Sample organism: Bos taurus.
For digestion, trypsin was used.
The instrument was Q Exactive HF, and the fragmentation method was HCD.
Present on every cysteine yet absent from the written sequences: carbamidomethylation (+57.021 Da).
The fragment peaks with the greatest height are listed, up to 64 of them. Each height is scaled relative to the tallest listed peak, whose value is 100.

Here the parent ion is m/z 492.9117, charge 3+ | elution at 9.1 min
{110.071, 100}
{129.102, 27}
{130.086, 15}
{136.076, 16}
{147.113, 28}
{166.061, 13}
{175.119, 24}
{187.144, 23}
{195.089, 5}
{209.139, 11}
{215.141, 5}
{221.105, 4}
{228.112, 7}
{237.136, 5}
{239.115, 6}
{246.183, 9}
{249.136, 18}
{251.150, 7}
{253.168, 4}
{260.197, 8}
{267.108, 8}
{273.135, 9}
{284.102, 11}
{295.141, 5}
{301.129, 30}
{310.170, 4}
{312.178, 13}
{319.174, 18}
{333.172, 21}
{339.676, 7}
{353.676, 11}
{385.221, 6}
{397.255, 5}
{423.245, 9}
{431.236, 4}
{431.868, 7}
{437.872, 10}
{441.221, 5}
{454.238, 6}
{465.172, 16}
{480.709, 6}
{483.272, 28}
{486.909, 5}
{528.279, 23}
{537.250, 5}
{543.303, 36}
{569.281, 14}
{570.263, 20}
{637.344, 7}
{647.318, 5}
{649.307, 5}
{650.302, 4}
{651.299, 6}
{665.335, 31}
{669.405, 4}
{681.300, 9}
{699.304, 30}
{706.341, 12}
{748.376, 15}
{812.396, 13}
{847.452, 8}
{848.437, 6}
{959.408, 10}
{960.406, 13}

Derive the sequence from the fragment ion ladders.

With m/z 492.9117 and charge 3+, the precursor has a neutral mass of 1475.713 Da.

Take water plus a proton (19.018) as the start and read the y series from the C-terminus:
y1 175.119: +156.101 = R
y2 312.178: +137.059 = H
y3 441.221: +129.043 = E
y4 570.263: +129.042 = E
y5 699.304: +129.041 = E
y6 812.396: +113.092 = L/I
Gap between the last y ion and the whole peptide (MH+): 664.32 = a stretch that the mass alone does not identify

From the N-terminus, the b series, with one proton (1.007) as its origin:
b 528.279: +527.272 = a stretch that the mass alone does not identify
b 665.335: +137.056 = H

The steps fix (527.272 Da)HLEEEHR, where a mass stands for residues that they leave open. L is written for L/I.

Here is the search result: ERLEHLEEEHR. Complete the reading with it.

ERLE accounts for the 527.272 gap (calc. 527.270).
The peptide's calculated mass is 1475.712 Da.

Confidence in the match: 0.99
Matched peaks:
H immonium	110.071
y1+	175.119
y2+	312.178
b5++	333.172
y3+	441.221
b7++	454.238
precursor-H2O+++	486.909
b4+	528.279
y4+	570.263
a5+	637.344
b5+	665.335
y5-H2O+	681.300
y5+	699.304
y6+	812.396